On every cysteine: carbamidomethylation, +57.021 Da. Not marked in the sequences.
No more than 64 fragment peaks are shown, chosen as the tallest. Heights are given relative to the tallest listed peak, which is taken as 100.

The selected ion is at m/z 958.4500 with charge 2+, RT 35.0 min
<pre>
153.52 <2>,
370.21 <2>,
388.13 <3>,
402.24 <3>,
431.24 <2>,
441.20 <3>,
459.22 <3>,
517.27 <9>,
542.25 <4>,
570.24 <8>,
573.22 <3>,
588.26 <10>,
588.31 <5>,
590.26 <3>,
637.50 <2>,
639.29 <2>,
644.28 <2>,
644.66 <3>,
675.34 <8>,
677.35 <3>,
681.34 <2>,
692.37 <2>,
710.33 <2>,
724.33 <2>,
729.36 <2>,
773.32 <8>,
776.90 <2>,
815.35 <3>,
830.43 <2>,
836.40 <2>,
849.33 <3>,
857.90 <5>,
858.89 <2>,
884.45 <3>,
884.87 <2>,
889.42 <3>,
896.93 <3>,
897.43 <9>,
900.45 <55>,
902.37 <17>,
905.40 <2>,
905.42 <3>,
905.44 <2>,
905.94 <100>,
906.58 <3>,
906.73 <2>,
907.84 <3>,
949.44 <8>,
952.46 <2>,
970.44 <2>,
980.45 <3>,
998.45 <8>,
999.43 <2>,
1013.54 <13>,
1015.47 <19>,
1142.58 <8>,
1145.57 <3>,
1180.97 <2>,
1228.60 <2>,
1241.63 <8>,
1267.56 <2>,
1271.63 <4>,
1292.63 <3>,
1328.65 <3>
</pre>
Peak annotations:
internal EEE: 388.13
y3: 402.24
b4-H2O: 441.20
b4: 459.22
y4: 517.27
b5-H2O: 570.24
b5: 588.26
y5: 588.31
y6: 675.34
y13^2: 729.36
y8: 900.45
y16-H2O^2: 905.94
parent-H2O^2: 949.44
b9-H2O: 998.45
b9-NH3: 999.43
y9: 1013.54
y10: 1142.58
y11: 1271.63
y12: 1328.65
First choice: SLEEEGQ(deam)ELPQSADVQR
Confidence: medium
Next best: SLEEEGQELPQSADVQR picked at isotope +1 (very low)
A deamidated peptide is hard to tell from a heavier isotope of the unmodified one.

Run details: The sample was prepared from Homo sapiens. Recorded for this sample: strain: FreeStyle 293-F; material: cells; treatment: vehicle (DMSO); time: 10 min. Cleavage enzyme: trypsin.